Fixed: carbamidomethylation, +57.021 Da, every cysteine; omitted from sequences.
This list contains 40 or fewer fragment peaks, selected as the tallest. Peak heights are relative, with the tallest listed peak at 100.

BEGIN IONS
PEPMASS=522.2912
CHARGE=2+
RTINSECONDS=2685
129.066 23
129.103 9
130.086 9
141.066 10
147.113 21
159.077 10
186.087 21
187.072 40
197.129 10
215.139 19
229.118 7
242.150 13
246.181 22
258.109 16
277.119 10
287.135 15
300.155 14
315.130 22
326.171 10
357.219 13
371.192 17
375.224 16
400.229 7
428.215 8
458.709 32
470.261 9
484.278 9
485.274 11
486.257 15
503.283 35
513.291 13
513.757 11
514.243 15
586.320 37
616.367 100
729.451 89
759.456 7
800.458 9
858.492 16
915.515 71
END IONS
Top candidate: GAGEILQEVK (99%)
Modified residues: none
Matched intensity: 76%
Cleavages seen: 8 of 9
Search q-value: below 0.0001
Observed mass: 1042.568 Da
Residues the ladder does not order: G1-A2
What each peak is:
- y5, 616.367
- y6, 729.451
- y8, 915.515
- GE internal, 187.072
- y4, 503.283
- b2, 129.066
- b4, 315.130
- y2, 246.181
- y1, 147.113
- b3, 186.087
- LQE internal, 371.192
- QE internal, 258.109
- y3, 375.224
- y7, 858.492
- y4-NH3, 486.257
- a4, 287.135
- GEI internal, 300.155
- LQ internal, 242.150
- y4-H2O, 485.274
- GE-CO internal, 159.077
- y1-H2O, 129.103
- LQEV internal, 470.261
- EILQ internal, 484.278
- y1-NH3, 130.086
- b5, 428.215
- EV internal, 229.118

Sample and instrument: The biological source of the sample is Moorella thermoacetica ATCC 39073. Proteomics of the Moorella thermoacetica-CdS photosynthetic biohybrid system, aiming to clarify electron transport, CO2 fixation and energy production. The sample: strain: ATCC 39073. Proteolysis was carried out with trypsin. Precursors were fragmented using HCD; instrument: Orbitrap Fusion Lumos.